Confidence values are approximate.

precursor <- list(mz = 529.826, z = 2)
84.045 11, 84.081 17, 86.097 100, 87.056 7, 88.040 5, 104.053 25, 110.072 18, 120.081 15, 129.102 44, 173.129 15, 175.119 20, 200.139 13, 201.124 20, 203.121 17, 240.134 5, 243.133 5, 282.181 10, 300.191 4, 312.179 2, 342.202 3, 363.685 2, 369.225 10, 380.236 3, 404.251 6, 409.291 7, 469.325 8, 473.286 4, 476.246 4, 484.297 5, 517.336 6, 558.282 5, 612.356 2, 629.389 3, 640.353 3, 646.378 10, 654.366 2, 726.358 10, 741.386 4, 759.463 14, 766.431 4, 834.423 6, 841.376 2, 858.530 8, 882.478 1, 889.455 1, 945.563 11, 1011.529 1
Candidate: ISVLEIKEK
Certainty: confident
Calculated monoisotopic mass: 1057.6383 Da
Backbone bonds with an ion: 6 of 8
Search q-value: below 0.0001
Protein match: Sentrin-specific protease 2 (Senp2, Q91ZX6)
Species: Mus musculus
Precursor neutral mass: 1057.637 Da
Peaks accounted for: 84.045 -> immonium E-H2O; 84.081 -> immonium K-NH3; 86.097 -> immonium L/I; 129.102 -> y1-H2O+; 173.129 -> a2+; 201.124 -> b2+; 243.133 -> int(LE); 282.181 -> b3-H2O+; 300.191 -> b3+; 342.202 -> int(VLE); 380.236 -> y6++; 404.251 -> y3+; 473.286 -> y8++; 517.336 -> y4+; 646.378 -> y5+; 759.463 -> y6+; 858.530 -> y7+; 945.563 -> y8+

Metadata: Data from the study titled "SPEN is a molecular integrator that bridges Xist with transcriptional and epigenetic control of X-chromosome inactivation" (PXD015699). Sample organism: Mus musculus. Experimental condition: material: nuclear extract; extract: GFP-trap immunoprecipitate. The protease here was trypsin. Fragmentation: HCD; instrument: Q Exactive HF-X.